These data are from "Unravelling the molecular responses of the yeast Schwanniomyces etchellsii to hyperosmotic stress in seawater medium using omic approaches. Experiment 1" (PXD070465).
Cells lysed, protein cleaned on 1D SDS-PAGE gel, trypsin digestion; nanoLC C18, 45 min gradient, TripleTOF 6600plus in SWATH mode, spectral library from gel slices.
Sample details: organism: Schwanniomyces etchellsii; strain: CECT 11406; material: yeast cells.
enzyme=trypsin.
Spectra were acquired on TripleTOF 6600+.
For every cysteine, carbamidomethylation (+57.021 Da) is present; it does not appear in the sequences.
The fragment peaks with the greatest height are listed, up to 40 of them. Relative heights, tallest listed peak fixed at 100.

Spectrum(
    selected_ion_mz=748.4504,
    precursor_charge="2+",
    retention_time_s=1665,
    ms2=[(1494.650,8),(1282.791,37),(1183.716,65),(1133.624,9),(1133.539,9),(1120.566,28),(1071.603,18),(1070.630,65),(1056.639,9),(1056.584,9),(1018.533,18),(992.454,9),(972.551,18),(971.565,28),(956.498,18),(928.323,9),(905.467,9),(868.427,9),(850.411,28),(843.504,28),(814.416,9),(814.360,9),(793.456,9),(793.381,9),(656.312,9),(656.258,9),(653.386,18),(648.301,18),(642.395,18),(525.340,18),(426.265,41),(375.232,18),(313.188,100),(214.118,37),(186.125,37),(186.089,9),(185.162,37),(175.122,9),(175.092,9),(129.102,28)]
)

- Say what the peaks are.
  175.122 [y1+]; 186.125 [a2+]; 214.118 [b2+]; 313.188 [b3+]; 375.232 [y3+]; 426.265 [b4+]; 525.340 [b5+]; 843.504 [y7+]; 971.565 [y8+]; 1070.630 [y9+]; 1183.716 [y10+]; 1282.791 [y11+]

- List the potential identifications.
  - NVVIVQQNLLSLR: 99%

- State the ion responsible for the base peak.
  m/z 313.188 is b3+: the first 3 residues (NVV), charge 1+.

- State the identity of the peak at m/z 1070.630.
  The peak at m/z 1070.630 belongs to y9+, i.e. the last 9 residues (VQQNLLSLR), charge 1+.